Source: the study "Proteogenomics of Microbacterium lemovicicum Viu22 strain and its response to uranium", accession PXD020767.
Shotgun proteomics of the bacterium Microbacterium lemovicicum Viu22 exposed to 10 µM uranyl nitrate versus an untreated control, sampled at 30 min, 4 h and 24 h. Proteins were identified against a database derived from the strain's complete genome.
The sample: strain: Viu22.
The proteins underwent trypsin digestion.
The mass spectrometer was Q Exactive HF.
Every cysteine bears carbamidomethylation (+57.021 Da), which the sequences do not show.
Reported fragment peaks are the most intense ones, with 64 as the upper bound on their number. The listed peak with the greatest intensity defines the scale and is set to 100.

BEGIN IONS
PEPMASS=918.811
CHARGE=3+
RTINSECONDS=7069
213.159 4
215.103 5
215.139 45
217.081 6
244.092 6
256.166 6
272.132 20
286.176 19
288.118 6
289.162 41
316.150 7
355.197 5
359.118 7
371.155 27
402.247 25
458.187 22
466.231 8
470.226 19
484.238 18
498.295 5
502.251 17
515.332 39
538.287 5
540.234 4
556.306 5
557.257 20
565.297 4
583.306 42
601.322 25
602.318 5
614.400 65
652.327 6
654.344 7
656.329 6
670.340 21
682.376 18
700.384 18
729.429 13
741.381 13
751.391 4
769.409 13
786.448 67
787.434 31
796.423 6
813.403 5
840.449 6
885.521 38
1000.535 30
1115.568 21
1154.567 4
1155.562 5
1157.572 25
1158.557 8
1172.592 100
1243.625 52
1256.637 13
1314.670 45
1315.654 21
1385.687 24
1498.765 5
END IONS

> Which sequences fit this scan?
{"TLASEVVSPSGEVLAAAGDDVGDVLINR": 0.99}

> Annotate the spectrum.
289.162 -> y2, 402.247 -> y3, 515.332 -> y4, 614.400 -> y5, 729.429 -> y6, 786.448 -> y7, 885.521 -> y8, 1000.535 -> y9, 1115.568 -> y10, 1172.592 -> y11, 1243.625 -> y12, 1314.670 -> y13, 1385.687 -> y14, 1498.765 -> y15, 215.139 -> b2, 286.176 -> b3, 502.251 -> b5, 601.322 -> b6, 700.384 -> b7, 787.434 -> b8, 1157.572 -> b12, 1256.637 -> b13, 272.132 -> y2-17, 498.295 -> y4-17, 1154.567 -> y11-18, 1155.562 -> y11-17, 741.381 -> y15-17(2+), 355.197 -> b4-18, 484.238 -> b5-18, 583.306 -> b6-18, 682.376 -> b7-18, 769.409 -> b8-18, 213.159 -> int(VL), 215.103 -> int(DV), 217.081 -> int(SE), 244.092 -> int(AGD), 256.166 -> int(LAA), 288.118 -> int(ASE), 316.150 -> int(SEV), 359.118 -> int(AGDD), 371.155 -> int(PSGE), 470.226 -> int(PSGEV)

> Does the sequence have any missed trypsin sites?
None.

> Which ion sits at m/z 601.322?
m/z 601.322 is assigned as b6, that is, the first 6 residues (TLASEV), charge 1+.

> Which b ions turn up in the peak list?
b2, b3, b5, b6, b7, b8, b12 and b13.

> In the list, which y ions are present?
y2, y3, y4, y5, y6, y7, y8, y9, y10, y11, y12, y13, y14 and y15.